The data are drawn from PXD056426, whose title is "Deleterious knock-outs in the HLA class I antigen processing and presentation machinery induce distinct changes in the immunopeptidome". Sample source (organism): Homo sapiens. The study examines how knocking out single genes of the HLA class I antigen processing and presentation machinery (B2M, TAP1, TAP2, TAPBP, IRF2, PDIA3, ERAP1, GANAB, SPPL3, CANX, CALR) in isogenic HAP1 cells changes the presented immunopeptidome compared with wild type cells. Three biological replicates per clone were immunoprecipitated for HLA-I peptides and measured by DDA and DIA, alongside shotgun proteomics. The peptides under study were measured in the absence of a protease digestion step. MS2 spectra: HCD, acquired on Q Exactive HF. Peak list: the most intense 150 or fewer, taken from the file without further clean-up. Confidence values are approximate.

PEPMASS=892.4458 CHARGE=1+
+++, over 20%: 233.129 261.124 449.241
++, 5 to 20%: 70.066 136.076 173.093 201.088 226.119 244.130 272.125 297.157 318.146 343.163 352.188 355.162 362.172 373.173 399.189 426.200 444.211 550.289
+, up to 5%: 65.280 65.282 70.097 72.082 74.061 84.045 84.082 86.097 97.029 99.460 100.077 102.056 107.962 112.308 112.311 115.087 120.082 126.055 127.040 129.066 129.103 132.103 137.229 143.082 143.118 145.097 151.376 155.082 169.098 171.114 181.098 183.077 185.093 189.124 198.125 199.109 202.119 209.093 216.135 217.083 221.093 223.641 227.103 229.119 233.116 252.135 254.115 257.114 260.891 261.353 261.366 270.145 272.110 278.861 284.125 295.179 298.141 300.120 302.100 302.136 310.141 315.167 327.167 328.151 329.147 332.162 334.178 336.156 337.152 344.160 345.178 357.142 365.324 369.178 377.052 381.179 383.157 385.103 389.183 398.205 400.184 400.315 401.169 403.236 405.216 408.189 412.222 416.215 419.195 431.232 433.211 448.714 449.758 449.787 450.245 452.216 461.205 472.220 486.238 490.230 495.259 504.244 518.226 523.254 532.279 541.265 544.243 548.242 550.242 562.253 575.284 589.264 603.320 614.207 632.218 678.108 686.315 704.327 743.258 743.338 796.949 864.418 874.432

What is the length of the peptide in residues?
Number of residues: 9.

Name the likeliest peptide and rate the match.
AEAATPYGI
Match probability: 99%

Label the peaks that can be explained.
70.07 → Imm-P
74.06 → Imm-T
84.05 → Imm-E-H2O
86.10 → Imm-L/I
102.06 → Imm-E
115.09 → int. AA-CO
132.10 → y1
136.08 → Imm-Y
143.08 → int. AA
171.11 → y2-H2O
173.09 → a2
181.10 → int. TP-H2O
189.12 → y2
199.11 → int. TP
201.09 → b2
221.09 → int. YG
233.13 → int. PY-CO
244.13 → a3
252.14 → int. ATP-H2O
261.12 → int. PY
270.15 → int. ATP
272.13 → b3
315.17 → a4
318.15 → int. PYG
334.18 → y3-H2O
343.16 → b4
344.16 → int. TPY-H2O
352.19 → y3
362.17 → int. TPY
373.17 → int. EAAT
416.22 → a5
419.20 → int. TPYG
426.20 → b5-H2O
431.23 → y4-H2O
433.21 → int. ATPY
444.21 → b5
449.24 → y4
450.25 → y4 isotope
523.25 → b6-H2O
532.28 → y5-H2O
541.27 → b6
550.29 → y5
603.32 → y6-H2O
686.32 → b7-H2O
704.33 → b7
743.34 → b8-H2O
874.43 → p-H2O

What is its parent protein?
Splicing factor 3B subunit 1 (SF3B1, O75533), residues 713 to 721.

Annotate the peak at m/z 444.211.
The ion at m/z 444.211 is b5, corresponding to the first 5 residues (AEAAT), charge 1+.

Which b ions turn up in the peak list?
b2, b3, b4, b5, b6 and b7.